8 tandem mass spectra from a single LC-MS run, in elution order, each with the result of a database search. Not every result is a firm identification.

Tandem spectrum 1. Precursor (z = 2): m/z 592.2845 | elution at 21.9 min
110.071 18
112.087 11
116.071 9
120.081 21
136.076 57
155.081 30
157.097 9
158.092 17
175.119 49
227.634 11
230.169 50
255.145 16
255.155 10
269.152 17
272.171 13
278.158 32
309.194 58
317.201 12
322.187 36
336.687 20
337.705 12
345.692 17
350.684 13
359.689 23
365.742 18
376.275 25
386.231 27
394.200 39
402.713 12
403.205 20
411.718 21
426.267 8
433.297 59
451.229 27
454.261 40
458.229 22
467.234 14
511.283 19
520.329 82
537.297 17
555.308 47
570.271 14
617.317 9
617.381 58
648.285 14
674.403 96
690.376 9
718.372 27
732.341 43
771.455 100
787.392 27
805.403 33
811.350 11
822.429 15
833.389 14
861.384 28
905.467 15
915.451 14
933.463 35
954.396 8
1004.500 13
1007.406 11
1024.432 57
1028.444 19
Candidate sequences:
1. [+229.1629]-EEC[+57.0215]YTPR: medium, 75%
2. [+229.1629]-SGNEDEFR selected as M+1: very low, 10%
Peak labels, taking the likeliest candidate: 112.087 (R-17 immonium), 136.076 (Y immonium), 158.092 (y1-17), 175.119 (y1), 230.169 (whole tag), 255.145 (y2-17), 272.171 (y2), 648.285 (b3), 811.350 (b4)

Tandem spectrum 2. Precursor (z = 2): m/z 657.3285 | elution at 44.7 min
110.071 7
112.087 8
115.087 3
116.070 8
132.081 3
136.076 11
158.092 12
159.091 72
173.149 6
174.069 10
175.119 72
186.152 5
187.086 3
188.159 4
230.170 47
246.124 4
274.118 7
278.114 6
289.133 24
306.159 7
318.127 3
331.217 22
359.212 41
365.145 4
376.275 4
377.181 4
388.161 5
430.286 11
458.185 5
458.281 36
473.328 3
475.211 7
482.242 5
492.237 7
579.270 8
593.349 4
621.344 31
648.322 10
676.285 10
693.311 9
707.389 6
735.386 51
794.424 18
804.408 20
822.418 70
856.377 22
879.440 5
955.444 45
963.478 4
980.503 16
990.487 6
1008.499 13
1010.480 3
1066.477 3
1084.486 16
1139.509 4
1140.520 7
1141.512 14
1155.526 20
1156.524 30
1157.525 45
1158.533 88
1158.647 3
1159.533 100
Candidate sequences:
1. [+229.1629]-EVYNSWMR: high, 99%
Calculated monoisotopic mass: 1312.6437 Da
Source protein: Peroxisomal trans-2-enoyl-CoA reductase (Pecr, Q99MZ7)
Peak labels: 112.087 (R-17 immonium), 136.076 (Y immonium), 158.092 (y1-17), 159.091 (W immonium), 175.119 (y1), 230.170 (whole tag), 246.124 (SW-28 internal), 274.118 (SW internal), 278.114 (YN internal), 289.133 (y2-17), 306.159 (y2), 318.127 (WM internal), 331.217 (a1), 359.212 (b1), 365.145 (YNS internal), 377.181 (VYN internal), 388.161 (NSW internal), 430.286 (a2), 458.281 (b2), 475.211 (y3-17), 492.237 (y3), 579.270 (y4), 593.349 (a3), 621.344 (b3), 648.322 (prec-18^2), 676.285 (y5-17), 693.311 (y5), 707.389 (a4), 735.386 (b4), 794.424 (a5), 804.408 (b5-18), 822.418 (b5), 856.377 (y6), 955.444 (y7), 980.503 (a6), 990.487 (b6-18), 1008.499 (b6)

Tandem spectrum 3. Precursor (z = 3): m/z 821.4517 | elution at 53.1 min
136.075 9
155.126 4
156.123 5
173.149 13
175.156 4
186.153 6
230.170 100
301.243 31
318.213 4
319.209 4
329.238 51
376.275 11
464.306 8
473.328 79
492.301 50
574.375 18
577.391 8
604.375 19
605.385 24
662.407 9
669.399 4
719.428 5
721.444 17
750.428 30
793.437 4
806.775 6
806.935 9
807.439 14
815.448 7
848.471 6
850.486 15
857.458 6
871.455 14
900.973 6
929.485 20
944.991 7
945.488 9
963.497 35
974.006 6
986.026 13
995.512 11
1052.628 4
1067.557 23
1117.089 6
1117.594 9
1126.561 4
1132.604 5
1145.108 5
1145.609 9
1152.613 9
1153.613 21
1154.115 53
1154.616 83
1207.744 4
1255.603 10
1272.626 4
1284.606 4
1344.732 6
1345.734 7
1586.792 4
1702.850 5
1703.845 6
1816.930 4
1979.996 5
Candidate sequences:
1. [+229.1629]-VYIGGEDYEK[+229.1629]EFTPK[+229.1629]: high, 99%
Calculated monoisotopic mass: 2461.3349 Da
Source protein: Indolethylamine N-methyltransferase (Inmt, P40936)
Peak labels: 136.075 (Y immonium), 230.170 (whole tag), 301.243 (a1), 329.238 (b1), 376.275 (y1), 464.306 (a2), 473.328 (y2), 492.301 (b2), 574.375 (y3), 577.391 (a3), 604.375 (y6^2), 605.385 (b3), 662.407 (b4), 719.428 (b5), 721.444 (y4), 750.428 (y8^2), 806.935 (b10^2), 807.439 (b10^2+i), 815.448 (prec-18^3), 848.471 (b6), 850.486 (y5), 871.455 (b11^2), 900.973 (y11^2), 929.485 (y12^2), 944.991 (b12^2), 945.488 (b7-18), 963.497 (b7), 986.026 (y13^2), 995.512 (b13^2), 1067.557 (y14^2), 1126.561 (b8), 1207.744 (y6), 1255.603 (b9)

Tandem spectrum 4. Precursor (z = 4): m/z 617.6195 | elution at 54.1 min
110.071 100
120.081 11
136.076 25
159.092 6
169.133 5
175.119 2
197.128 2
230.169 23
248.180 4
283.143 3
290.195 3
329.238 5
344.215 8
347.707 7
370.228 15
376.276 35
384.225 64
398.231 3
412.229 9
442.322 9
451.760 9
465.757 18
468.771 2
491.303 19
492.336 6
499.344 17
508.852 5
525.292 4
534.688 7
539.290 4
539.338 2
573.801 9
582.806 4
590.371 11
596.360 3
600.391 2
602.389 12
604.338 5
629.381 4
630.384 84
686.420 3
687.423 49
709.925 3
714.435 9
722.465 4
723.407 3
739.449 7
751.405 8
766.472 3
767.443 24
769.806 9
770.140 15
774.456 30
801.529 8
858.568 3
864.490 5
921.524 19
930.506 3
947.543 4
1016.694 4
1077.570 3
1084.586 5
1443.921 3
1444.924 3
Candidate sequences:
1. [+229.1629]-VLHDEILNK[+229.1629]PMETLK[+229.1629]: high, 99%
Calculated monoisotopic mass: 2466.4489 Da
Source protein: UDP-N-acetylglucosamine transporter (Slc35a3, Q8R1T4)
Peak labels: 110.071 (H immonium), 230.169 (whole tag), 290.195 (b3^2), 329.238 (b1), 347.707 (b4^2), 376.276 (y1), 412.229 (b5^2), 442.322 (b2), 465.757 (y6-17^2), 468.771 (b6^2), 709.925 (y8^2), 766.472 (y9^2), 947.543 (y6)

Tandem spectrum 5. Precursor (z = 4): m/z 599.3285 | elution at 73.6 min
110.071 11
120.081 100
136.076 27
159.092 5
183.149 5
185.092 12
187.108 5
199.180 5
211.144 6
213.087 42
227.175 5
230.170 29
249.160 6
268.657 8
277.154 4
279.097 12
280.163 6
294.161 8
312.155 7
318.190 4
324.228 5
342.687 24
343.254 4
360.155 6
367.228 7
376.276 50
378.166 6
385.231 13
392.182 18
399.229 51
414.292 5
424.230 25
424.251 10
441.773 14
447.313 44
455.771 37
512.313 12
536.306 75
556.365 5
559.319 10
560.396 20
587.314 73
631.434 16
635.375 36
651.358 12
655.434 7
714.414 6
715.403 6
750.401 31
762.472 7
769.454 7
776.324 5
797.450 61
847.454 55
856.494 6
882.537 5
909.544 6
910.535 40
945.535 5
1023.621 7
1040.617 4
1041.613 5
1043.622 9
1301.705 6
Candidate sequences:
1. [+229.1629]-HGYPLILYDVFPDVC[+57.0215]K[+229.1629]: high, 99%
Calculated monoisotopic mass: 2393.2859 Da
Source protein: 3-hydroxyisobutyrate dehydrogenase, mitochondrial (Hibadh, Q99L13)
Peak labels: 110.071 (H immonium), 120.081 (F immonium), 136.076 (Y immonium), 183.149 (PL-28 internal), 185.092 (PD-28 internal), 199.180 (LI-28 internal), 211.144 (PL internal), 213.087 (PD internal), 227.175 (LI internal), 230.170 (whole tag), 249.160 (LY-28 internal), 268.657 (y2^2), 277.154 (LY internal), 279.097 (YD internal), 294.161 (b3^2), 312.155 (PDV internal), 318.190 (y3^2), 324.228 (PLI internal), 342.687 (b4^2), 360.155 (FPD internal), 367.228 (b1), 376.276 (y1), 378.166 (YDV internal), 392.182 (LYD internal), 399.229 (b5^2), 424.230 (y5^2), 424.251 (b2), 455.771 (b6^2), 512.313 (b7^2), 536.306 (y2), 559.319 (a3), 587.314 (b3), 635.375 (y3), 651.358 (b9^2), 715.403 (PLILYD internal), 750.401 (y4), 769.454 (a5), 797.450 (b5), 847.454 (y5), 882.537 (a6), 910.535 (b6), 1023.621 (b7), 1301.705 (b9)

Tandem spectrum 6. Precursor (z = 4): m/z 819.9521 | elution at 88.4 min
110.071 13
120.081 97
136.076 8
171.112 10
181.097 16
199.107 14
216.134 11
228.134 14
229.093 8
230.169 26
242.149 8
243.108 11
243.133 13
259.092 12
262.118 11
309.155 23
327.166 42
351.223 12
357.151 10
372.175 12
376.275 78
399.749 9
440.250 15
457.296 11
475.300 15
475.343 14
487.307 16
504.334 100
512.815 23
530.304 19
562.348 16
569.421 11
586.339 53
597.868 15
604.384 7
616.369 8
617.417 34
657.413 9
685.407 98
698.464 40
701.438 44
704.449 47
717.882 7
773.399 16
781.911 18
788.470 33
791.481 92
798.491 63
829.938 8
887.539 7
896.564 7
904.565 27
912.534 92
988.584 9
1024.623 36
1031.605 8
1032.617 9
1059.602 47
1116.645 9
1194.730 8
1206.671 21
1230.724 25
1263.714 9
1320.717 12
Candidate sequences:
1. [+229.1629]-NLEVLNFFNNQIEELPTQISSLQK[+229.1629]: high, 99%
Calculated monoisotopic mass: 3275.7807 Da
Source protein: Ras suppressor protein 1 (Rsu1, Q01730)
Peak labels: 120.081 (F immonium), 171.112 (PT-28 internal), 181.097 (PT-18 internal), 199.107 (PT internal), 228.134 (LN internal), 229.093 (NN internal), 230.169 (whole tag), 242.149 (QI internal), 243.108 (NQ internal), 243.133 (LE internal), 259.092 (EE internal), 262.118 (NF internal), 309.155 (PTQ-18 internal), 327.166 (PTQ internal), 357.151 (NNQ internal), 372.175 (IEE internal), 376.275 (y1), 440.250 (LPTQ internal), 457.296 (b2), 487.307 (y2-17), 504.334 (y2), 586.339 (b3), 617.417 (y3), 657.413 (a4), 685.407 (b4), 704.449 (y4), 791.481 (y5), 798.491 (b5), 887.539 (y6-17), 904.565 (y6), 912.534 (b6), 1031.605 (a7), 1032.617 (y7), 1059.602 (b7), 1116.645 (y8-17), 1206.671 (b8), 1230.724 (y9), 1320.717 (b9)

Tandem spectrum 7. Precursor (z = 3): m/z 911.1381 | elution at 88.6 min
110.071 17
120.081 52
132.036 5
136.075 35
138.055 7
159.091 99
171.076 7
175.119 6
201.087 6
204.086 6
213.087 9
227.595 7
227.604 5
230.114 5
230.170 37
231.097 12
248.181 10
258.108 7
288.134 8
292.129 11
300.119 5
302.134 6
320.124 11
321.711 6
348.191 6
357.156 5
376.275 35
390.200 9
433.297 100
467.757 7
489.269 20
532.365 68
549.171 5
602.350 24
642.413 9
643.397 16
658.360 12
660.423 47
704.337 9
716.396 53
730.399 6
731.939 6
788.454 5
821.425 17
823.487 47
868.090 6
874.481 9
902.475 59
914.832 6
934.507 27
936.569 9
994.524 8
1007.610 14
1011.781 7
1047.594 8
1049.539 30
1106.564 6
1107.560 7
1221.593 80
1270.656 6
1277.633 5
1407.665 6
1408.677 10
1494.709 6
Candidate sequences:
1. [+229.1629]-C[+57.0215]VLNWFGDWSTEALYQVGK[+229.1629]: high, 99%
Calculated monoisotopic mass: 2730.3882 Da
Source protein: Cytoplasmic dynein 1 heavy chain 1 (Dync1h1, Q9JHU4)
Peak labels: 120.081 (F immonium), 136.075 (Y immonium), 159.091 (W immonium), 201.087 (EA internal), 213.087 (TE-18 internal), 230.170 (whole tag), 231.097 (TE internal), 292.129 (YQ internal), 302.134 (TEA internal), 320.124 (FGD internal), 348.191 (ALY internal), 376.275 (y1), 390.200 (b1), 433.297 (y2), 489.269 (b2), 532.365 (y3), 602.350 (b3), 642.413 (y4-18), 643.397 (y4-17), 660.423 (y4), 716.396 (b4), 823.487 (y5), 874.481 (a5), 902.475 (b5), 936.569 (y6), 1007.610 (y7), 1049.539 (b6), 1106.564 (b7), 1107.560 (b7+i), 1221.593 (b8), 1407.665 (b9), 1408.677 (b9+i), 1494.709 (b10)

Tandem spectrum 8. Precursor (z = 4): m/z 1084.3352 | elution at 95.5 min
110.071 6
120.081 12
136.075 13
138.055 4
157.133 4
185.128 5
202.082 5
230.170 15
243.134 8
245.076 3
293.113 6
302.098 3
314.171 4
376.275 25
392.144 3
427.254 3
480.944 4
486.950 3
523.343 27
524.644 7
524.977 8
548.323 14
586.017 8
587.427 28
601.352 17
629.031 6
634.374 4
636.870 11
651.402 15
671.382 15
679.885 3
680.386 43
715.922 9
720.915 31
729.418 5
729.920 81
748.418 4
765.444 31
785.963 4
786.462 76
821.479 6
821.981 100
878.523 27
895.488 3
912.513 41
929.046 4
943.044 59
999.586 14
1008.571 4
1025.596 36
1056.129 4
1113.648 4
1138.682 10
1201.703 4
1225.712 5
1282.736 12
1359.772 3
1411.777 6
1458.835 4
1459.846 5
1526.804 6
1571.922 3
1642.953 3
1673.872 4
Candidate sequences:
1. [+229.1629]-K[+229.1629]PPTFGDASVIALELLNSGYEFDEGSIIFNQFK[+229.1629]: high, 99%
Calculated monoisotopic mass: 4333.3131 Da
Source protein: ATP synthase F(1) complex subunit gamma, mitochondrial (Atp5f1c, Q91VR2)
Peak labels: 120.081 (F immonium), 136.075 (Y immonium), 157.133 (IA-28 internal), 185.128 (IA internal), 202.082 (NS internal), 230.170 (whole tag), 243.134 (LE internal), 245.076 (DE internal), 293.113 (YE internal), 302.098 (DEG internal), 314.171 (ALE internal), 376.275 (y1), 392.144 (EFD internal), 427.254 (IALE internal), 523.343 (y2), 587.427 (b1), 601.352 (b7^2), 634.374 (y3-17), 636.870 (b8^2), 651.402 (y3), 671.382 (b9-18^2), 680.386 (b9^2), 720.915 (b10-18^2), 729.920 (b10^2), 748.418 (y4-17), 765.444 (y4), 786.462 (b11^2), 821.981 (b12^2), 878.523 (b13^2), 895.488 (y5-17), 912.513 (y5), 943.044 (b14^2), 999.586 (b15^2), 1008.571 (y6-17), 1025.596 (y6), 1056.129 (b16^2), 1138.682 (y7), 1201.703 (b7), 1225.712 (y8), 1282.736 (y9), 1359.772 (b9), 1411.777 (y10), 1458.835 (b10), 1459.846 (b10+i), 1526.804 (y11), 1571.922 (b11), 1642.953 (b12), 1673.872 (y12)

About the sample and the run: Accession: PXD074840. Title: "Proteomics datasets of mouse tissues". This one is from Mus musculus. Recorded for this sample: strain: C57BL/6N; sex: male and female mixed in TMT set. Peptides were generated by digestion with trypsin. The mass spectrometer used was Orbitrap Exploris 240, with HCD as the fragmentation method.